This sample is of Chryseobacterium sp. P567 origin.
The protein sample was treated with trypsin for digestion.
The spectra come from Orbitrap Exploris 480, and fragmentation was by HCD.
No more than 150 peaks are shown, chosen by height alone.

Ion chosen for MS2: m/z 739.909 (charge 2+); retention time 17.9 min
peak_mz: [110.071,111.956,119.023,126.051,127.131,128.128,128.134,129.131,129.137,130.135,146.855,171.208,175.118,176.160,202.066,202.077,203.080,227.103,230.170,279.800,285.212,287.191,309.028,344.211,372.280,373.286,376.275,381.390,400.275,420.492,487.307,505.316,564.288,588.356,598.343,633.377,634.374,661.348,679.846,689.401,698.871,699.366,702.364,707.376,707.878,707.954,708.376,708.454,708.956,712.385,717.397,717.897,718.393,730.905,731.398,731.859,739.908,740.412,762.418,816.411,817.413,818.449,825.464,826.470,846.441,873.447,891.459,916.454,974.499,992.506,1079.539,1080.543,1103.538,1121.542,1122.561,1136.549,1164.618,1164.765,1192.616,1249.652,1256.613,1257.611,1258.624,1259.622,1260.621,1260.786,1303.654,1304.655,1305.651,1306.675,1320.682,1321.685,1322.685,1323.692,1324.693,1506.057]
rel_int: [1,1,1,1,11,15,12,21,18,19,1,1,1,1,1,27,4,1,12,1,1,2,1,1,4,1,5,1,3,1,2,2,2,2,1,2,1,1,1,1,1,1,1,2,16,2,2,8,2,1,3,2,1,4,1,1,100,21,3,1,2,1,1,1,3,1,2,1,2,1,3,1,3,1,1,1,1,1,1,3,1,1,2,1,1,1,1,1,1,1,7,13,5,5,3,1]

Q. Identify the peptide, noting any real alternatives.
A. (tmt)-GLSTEEQEK(tmt), 99%

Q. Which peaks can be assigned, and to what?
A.
127.131 reporter
128.128 reporter
128.134 reporter
129.131 reporter
129.137 reporter
130.135 reporter
230.170 whole tag
287.191 b1
372.280 a2
373.286 a2 13C
376.275 y1
400.275 b2
487.307 b3
505.316 y2
588.356 b4
633.377 y3
689.401 a5
717.397 b5
718.393 b5 13C
730.905 precursor-18^2+
731.398 precursor-17^2+
739.908 precursor^2+
740.412 precursor^2+ 13C
762.418 y4
818.449 a6
846.441 b6
873.447 y5-18
891.459 y5
974.499 b7
992.506 y6
1079.539 y7
1080.543 y7 13C
1103.538 b8
1192.616 y8

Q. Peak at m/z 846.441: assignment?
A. m/z 846.441 = b6; the first 6 residues (GLSTEE), charge 1+.

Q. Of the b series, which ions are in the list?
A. b1, b2, b3, b4, b5, b6, b7 and b8.

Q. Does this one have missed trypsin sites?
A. None were missed.